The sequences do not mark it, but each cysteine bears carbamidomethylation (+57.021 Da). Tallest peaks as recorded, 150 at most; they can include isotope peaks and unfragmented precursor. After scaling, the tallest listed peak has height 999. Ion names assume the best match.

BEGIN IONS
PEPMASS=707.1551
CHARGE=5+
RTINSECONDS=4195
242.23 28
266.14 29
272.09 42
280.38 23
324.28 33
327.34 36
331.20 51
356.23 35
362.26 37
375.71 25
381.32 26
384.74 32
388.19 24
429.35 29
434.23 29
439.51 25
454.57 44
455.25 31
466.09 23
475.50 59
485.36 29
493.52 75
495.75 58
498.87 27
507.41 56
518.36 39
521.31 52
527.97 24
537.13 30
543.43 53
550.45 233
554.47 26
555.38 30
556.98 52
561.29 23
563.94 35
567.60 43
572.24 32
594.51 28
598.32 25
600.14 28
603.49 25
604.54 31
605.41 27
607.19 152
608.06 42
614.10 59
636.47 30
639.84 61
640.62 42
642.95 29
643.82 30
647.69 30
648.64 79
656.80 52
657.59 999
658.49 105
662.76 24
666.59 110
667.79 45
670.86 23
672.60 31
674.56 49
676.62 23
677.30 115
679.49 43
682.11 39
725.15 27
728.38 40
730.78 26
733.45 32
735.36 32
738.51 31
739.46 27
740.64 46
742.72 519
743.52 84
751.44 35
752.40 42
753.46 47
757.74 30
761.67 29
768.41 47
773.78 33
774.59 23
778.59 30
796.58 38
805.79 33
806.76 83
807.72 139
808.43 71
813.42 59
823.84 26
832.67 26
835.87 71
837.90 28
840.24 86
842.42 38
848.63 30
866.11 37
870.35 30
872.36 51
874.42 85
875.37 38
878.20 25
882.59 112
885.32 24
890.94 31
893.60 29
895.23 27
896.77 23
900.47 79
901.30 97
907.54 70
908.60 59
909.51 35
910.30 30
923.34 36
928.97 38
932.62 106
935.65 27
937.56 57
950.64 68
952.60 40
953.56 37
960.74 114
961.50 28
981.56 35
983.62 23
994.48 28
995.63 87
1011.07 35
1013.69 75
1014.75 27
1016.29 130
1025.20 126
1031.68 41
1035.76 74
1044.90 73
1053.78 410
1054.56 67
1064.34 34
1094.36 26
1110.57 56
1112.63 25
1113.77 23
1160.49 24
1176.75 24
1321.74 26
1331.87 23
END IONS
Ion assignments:
  362.26 y3+ +TNK
  952.60 y8+
  550.45 y9++ +F
  607.19 y10++ +L
  657.59 y11++ +T
  742.72 y13++ +GI
  807.72 y21+++
  356.23 b3+ +FAH
  813.42 b7+
  900.47 b8+ +S
  1112.63 b10+ +LV
  874.42 b15++
  960.74 b17++ +DG
  1025.20 b18++ +E
  1053.78 b19++ +G
  901.30 y24-H2O+++
  882.59 b8-H2O+
  995.63 b9-H2O+
Ranked matches:
- FAHTNIESLVNKYDDDGEGITLFRPSHLTNK, 99%
Modifications: none; Molecular formula: C156H239N43O51; Calculated monoisotopic mass: 3530.7430 Da; Intensity explained: 38%; Bond coverage: 13 of 30; Precursor neutral mass: 3530.739 Da; Order taken from the database: F1-H3, T4-E7, L9-V10, N11-D15, D16-G17, R24-L28, T29-K31

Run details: Biological source: Ovis aries. The sample: strain: Ile-de-France; material: granulosa cells from preovulatory follicles; fraction: gel band 1. The protein sample was treated with trypsin for digestion. For these measurements the instrument was LTQ Orbitrap Velos. MS2 resolution: low (0.5 m/z tolerance).